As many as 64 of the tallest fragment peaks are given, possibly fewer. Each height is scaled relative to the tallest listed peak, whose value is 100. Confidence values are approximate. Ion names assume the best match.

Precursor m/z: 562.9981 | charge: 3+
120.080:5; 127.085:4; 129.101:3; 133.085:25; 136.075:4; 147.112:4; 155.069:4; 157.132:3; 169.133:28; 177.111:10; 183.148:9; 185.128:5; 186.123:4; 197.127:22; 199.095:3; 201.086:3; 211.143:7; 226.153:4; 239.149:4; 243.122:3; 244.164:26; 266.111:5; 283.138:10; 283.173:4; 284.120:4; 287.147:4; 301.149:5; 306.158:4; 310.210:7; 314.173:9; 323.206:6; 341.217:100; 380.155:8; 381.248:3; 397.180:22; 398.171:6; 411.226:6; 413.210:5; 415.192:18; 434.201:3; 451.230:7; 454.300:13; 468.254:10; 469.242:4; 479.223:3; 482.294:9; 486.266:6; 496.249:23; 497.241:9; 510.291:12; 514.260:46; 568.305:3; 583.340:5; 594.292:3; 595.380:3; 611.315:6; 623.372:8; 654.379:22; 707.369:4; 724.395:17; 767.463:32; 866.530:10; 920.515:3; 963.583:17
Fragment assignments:
m/z 147.112: y1 +K
m/z 244.164: y2 +P
m/z 341.217: y3 +P
m/z 454.300: y4 +L
m/z 583.340: y5 +E
m/z 654.379: y6 +A
m/z 767.463: y7 +I
m/z 866.530: y8 +V
m/z 963.583: y9 +P
m/z 482.294: y9^2
m/z 301.149: b2 +[Carbamyl]-EK
m/z 415.192: b3 +N
m/z 514.260: b4 +V
m/z 611.315: b5 +P
m/z 306.158: b5^2
m/z 724.395: b6 +L
m/z 411.226: b7^2 +P
m/z 920.515: b8 +V
m/z 129.101: y1-18
m/z 226.153: y2-18
m/z 323.206: y3-18
m/z 283.173: y5-18^2
m/z 283.138: b2-18
m/z 284.120: b2-17
m/z 397.180: b3-18
m/z 199.095: b3-18^2
m/z 496.249: b4-18
m/z 707.369: b6-17
m/z 486.266: a4
m/z 157.132: IA-28 internal
m/z 169.133: VP-28 internal
m/z 183.148: PL-28 internal
m/z 185.128: IA internal
m/z 197.127: VP internal
m/z 201.086: AE internal
m/z 211.143: PL internal
m/z 310.210: VPL internal
m/z 381.248: PVIA internal
m/z 510.291: PVIAE internal
m/z 623.372: PVIAEL internal
Sequences that fit:
* [Carbamyl]-EKNVPLPVIAELPPK - very likely, 85%
* EK[Carbamyl]NVPLPVIAELPPK - long shot, 5%
PTMs: carbamylation on the N-terminus; Molecular formula: C78H131N19O22; Monoisotopic mass: 1685.9716 Da; Mass error: +0.5 ppm; Matched intensity: 79%; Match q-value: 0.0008; Source protein: Immunoglobulin heavy constant mu (IGHM, P01871); Position in protein: 98-112; Taxon: Homo sapiens; Residues the ladder does not order: E1-K2

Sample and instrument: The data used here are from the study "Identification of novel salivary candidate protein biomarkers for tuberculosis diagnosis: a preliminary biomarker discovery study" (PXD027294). The origin of the sample is Homo sapiens. Sample conditions: material: saliva. Digestion enzyme: trypsin. Acquisition: HCD on Q Exactive.